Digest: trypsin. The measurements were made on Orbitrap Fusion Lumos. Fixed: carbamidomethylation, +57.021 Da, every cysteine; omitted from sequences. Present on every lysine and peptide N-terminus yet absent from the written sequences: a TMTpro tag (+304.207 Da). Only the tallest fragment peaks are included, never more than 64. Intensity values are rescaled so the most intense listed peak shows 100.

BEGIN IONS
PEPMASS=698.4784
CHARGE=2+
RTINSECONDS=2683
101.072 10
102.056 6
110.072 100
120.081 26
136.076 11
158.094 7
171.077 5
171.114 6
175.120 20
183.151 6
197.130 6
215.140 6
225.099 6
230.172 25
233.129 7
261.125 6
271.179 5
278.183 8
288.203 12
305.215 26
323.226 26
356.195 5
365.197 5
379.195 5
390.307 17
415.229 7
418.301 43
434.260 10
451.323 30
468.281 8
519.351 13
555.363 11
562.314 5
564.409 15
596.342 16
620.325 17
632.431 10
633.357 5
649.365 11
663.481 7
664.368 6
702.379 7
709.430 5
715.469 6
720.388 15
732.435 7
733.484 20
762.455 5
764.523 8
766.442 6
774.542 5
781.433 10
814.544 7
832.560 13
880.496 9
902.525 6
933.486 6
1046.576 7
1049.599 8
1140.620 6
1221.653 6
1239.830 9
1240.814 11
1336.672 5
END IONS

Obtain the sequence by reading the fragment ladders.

Precursor neutral mass is 1394.942 Da (m/z 698.4784, charge state 2+).

y ions in order from the C-terminus, measured from water plus a proton (19.018):
y1 451.323: +432.305 = K(+304.21)
y2 564.409: +113.086 = L/I
y3 663.481: +99.072 = V
y4 764.523: +101.042 = T
Gap from the last y ion to MH+: 631.43 = a gap that this step does not resolve

Reading from the N-terminal end, the b series starts at a proton (1.007):
b1 418.301: +417.294 = L/I with the terminal +304.21
b2 519.351: +101.050 = T
b3 632.431: +113.080 = L/I
b4 733.484: +101.053 = T
b5 832.560: +99.076 = V
The last b ion falls 545.38 short of MH+ minus water, which corresponds to perhaps K(+304.21) + L/I (order unknown)

The matching peptide is LTLTVIK; 1394.936 Da is its calculated mass. The ladders do not distinguish L from I.

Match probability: 99%
What each peak is: 451.323 [y1 +K], 564.409 [y2 +I], 663.481 [y3 +V], 764.523 [y4 +T], 418.301 [b1 +L], 519.351 [b2 +T], 632.431 [b3 +L], 733.484 [b4 +T], 832.560 [b5 +V], 715.469 [b4-H2O], 814.544 [b5-H2O], 390.307 [a1], 305.215 [tag ion]